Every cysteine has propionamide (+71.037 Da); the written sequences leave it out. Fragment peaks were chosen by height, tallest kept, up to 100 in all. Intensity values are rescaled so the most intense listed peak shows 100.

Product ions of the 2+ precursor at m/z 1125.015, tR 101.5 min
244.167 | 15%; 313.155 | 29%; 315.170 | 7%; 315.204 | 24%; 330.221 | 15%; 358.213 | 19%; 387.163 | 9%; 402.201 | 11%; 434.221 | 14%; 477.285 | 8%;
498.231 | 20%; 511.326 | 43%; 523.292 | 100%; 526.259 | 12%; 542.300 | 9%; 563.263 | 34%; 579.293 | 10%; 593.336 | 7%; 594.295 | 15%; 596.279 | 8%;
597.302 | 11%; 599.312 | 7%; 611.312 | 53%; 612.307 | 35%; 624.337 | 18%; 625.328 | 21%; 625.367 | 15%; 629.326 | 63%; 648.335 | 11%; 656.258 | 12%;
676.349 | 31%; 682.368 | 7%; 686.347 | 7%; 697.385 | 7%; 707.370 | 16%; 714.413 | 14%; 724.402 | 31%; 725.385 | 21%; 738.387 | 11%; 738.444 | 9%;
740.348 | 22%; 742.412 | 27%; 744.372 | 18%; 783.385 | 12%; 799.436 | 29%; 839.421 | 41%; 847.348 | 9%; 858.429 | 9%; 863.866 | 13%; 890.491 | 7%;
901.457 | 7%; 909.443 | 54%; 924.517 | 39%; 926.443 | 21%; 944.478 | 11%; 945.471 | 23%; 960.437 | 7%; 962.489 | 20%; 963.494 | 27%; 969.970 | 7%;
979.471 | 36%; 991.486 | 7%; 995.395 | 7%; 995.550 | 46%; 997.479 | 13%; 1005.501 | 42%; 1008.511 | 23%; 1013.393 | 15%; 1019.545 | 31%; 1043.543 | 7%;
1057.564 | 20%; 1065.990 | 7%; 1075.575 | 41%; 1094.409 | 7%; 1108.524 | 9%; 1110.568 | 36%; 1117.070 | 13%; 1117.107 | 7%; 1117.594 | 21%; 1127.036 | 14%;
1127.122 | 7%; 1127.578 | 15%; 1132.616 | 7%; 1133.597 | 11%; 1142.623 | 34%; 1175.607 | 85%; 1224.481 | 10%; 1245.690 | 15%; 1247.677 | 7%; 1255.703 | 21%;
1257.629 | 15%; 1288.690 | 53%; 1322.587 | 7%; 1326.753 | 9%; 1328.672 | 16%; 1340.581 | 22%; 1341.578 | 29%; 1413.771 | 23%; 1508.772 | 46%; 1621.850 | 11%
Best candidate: FYTEDGNWDLVGNNTPIFF (probable)
Modified residues: none
Calculated monoisotopic mass: 2248.0113 Da
Intensity explained: 17%
Bonds covered: 8 of 18
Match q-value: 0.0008
Precursor neutral mass: 2248.015 Da
Cleavage: one end was not made by the enzyme
Residues the ladder does not order: F1-D5, G6-W8, D9-L10, G12-N13, P16-I17
Explained peaks:
y2: 313.155
y4: 523.292
y5: 624.337
y6: 738.387
y8: 909.443
y9: 1008.511
b5: 656.258
b8: 1013.393
b11: 1340.581
y9-17: 991.486
b8-18: 995.395
b10-17: 1224.481
b11-18: 1322.587
b11 13C: 1341.578

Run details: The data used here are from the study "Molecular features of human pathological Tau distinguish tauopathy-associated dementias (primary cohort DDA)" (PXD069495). Sample from Homo sapiens. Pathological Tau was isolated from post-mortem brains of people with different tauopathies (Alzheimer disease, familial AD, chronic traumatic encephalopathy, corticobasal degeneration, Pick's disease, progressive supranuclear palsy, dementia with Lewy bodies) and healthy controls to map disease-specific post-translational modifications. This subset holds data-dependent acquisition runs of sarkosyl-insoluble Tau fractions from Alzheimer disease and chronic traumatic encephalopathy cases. Experimental condition: material: cerebral cortex; clinical group: chronic traumatic encephalopathy; extract: sarkosyl-insoluble fraction. Enzyme: trypsin. MS instrument: timsTOF Pro.